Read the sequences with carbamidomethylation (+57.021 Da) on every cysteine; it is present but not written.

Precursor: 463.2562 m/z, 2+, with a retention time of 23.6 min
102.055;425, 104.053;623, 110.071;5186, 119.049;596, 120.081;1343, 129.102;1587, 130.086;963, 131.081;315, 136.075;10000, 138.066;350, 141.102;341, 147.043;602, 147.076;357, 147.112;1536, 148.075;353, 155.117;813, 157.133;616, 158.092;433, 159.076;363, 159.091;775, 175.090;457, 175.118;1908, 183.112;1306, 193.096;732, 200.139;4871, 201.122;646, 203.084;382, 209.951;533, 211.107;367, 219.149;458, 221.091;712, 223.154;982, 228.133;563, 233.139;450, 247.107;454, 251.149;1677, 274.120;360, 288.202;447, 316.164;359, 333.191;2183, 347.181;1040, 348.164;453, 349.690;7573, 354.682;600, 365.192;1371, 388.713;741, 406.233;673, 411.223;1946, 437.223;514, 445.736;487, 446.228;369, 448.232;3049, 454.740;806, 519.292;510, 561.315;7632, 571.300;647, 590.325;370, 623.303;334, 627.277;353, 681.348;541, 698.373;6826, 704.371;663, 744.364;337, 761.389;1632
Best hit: NLHLCIR - 99%
Chemical formula: C39H68N14O10S | Share of listed intensity explained: 54% | Bonds covered: 6 of 6 | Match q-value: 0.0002 | Protein match: Spectrin beta chain (LOC116290061, A0A6P8HCV3) | Protein positions: 1940-1946 | Observed mass: 924.498 Da
Marked peaks:
m/z 110.071: Imm-H
m/z 158.092: y1-NH3+
m/z 175.118: y1+
m/z 200.139: a2+
m/z 211.107: b2-NH3+
m/z 223.154: int. LH-CO
m/z 228.133: b2+
m/z 251.149: int. LH
m/z 274.120: int. LC
m/z 288.202: y2+
m/z 347.181: b3-H2O+
m/z 348.164: b3-NH3+
m/z 349.690: y5++
m/z 365.192: b3+
m/z 406.233: y6++
m/z 448.232: y3+
m/z 454.740: parent-NH3++
m/z 561.315: y4+
m/z 681.348: y5-NH3+
m/z 698.373: y5+

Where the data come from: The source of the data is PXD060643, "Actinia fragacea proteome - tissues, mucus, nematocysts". Organism of origin: Actinia fragacea. Protein digestion was performed with trypsin. The instrument was Q Exactive HF.